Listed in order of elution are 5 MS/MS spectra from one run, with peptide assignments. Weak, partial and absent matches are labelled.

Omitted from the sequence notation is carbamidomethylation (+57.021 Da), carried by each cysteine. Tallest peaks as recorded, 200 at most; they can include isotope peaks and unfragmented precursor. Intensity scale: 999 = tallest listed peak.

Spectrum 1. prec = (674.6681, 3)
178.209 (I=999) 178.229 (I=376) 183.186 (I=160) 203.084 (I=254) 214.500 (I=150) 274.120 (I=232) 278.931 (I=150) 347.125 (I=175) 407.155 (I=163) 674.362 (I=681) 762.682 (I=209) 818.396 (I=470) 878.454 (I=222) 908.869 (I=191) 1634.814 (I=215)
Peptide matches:
1. AMAIYK[+114.0429]QSQHM[+15.9949]TEVVR 60%
Fragment ions: 818.396: y12^2, 203.084: b2, 274.120: b3

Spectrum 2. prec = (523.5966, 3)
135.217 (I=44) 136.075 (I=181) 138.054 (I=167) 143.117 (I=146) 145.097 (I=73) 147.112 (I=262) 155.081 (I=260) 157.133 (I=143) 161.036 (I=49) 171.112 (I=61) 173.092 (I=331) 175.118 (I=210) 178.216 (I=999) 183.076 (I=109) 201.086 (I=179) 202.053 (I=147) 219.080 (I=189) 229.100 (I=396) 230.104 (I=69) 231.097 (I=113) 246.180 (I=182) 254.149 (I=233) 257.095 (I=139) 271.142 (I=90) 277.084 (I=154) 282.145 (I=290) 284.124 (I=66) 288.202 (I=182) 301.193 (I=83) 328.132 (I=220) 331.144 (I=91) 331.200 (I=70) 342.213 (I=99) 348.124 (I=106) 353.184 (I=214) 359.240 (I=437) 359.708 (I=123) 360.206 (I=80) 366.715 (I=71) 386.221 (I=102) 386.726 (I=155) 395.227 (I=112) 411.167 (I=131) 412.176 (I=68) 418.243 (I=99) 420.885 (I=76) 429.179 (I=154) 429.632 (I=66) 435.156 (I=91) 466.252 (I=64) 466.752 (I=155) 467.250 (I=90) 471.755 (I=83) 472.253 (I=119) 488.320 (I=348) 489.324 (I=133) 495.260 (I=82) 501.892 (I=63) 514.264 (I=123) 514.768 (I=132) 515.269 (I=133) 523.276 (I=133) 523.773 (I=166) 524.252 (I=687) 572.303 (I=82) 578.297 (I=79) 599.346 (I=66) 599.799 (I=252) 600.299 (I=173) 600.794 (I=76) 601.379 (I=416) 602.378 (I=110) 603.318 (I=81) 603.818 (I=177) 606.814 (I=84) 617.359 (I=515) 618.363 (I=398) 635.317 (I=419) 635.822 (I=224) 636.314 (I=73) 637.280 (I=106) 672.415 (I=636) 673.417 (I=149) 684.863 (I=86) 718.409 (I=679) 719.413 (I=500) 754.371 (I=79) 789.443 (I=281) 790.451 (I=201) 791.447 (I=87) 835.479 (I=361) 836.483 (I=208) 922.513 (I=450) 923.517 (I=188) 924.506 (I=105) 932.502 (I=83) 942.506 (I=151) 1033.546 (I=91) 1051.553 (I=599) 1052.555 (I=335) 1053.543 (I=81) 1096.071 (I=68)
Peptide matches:
1. EAVAM[+15.9949]ESYAK[+114.0429]ALR 99%
Fragment ions: 175.118: y1, 288.202: y2, 359.240: y3, 601.379: y4, 301.193: y4^2, 672.415: y5, 835.479: y6, 418.243: y6^2, 922.513: y7, 1051.553: y8, 599.799: y9^2, 635.317: y10^2, 201.086: b2, 342.213: y3-17, 1033.546: y8-18, 603.318: y10-64^2, 183.076: b2-18, 282.145: b3-18, 353.184: b4-18, 173.092: a2, 348.124: int. AM[+15.9949]E, 435.156: int. AM[+15.9949]ES, 136.075: Imm-Y, 600.299: y9^2 M+1, 602.378: y4 M+1, 635.822: y10^2 M+1, 673.417: y5 M+1, 836.483: y6 M+1, 923.517: y7 M+1, 1052.555: y8 M+1

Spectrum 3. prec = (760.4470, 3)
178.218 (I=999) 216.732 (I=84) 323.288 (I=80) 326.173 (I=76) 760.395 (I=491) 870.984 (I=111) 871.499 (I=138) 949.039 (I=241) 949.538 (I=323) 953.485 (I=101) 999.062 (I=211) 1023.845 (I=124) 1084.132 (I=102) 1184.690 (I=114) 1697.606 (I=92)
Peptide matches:
1. LGLVGVNLTLDGVKSWLK[+114.0429]PR 30%
2. LGLVGVNLTLDGVK[+114.0429]SWLKPR 25%
Same sequence; the site is what is uncertain.
Fragment ions (best match): 1184.690: y9, 870.984: y14^2, 949.039: y16^2, 949.538: y16^2 M+1

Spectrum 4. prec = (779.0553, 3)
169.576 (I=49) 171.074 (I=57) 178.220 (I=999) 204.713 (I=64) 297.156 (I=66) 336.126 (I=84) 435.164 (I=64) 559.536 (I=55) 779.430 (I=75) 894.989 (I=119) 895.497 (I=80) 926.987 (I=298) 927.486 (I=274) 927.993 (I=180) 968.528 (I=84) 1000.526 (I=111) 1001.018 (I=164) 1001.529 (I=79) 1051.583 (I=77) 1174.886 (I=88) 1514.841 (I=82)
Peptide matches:
1. TSM[+15.9949]FPFFDIAHYLVSVM[+15.9949]AVK 60%
Fragment ions: 926.987: y16^2, 1000.526: y17^2, 336.126: b3, 894.989: y16-64^2, 968.528: y17-64^2, 171.074: b2-18, 895.497: y16-64^2 M+1, 927.486: y16^2 M+1, 927.993: y16^2 M+2

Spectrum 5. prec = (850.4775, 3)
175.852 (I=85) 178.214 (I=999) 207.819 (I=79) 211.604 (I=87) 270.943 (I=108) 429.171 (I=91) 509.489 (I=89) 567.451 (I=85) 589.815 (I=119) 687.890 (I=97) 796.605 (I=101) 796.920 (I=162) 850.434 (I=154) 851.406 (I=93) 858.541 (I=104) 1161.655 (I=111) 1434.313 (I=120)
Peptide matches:
1. TK[+114.0429]VHAELADVLTEAVVDSILAIK 60%
Fragment ions: 858.541: y8, 589.815: b10^2, 796.920: b14^2

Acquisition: The sample originates from Homo sapiens. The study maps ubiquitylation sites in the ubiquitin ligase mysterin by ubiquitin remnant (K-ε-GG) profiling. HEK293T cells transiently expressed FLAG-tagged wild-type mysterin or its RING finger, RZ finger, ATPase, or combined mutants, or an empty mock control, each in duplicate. The sample: strain: HEK293T; material: cells; genotype: mysterin RING finger mutant (H4014N) overexpression; extract: K-ε-GG ubiquitin remnant peptide enrichment. Cleavage enzyme: trypsin. Acquisition details: instrument Orbitrap Fusion Lumos, fragmentation HCD.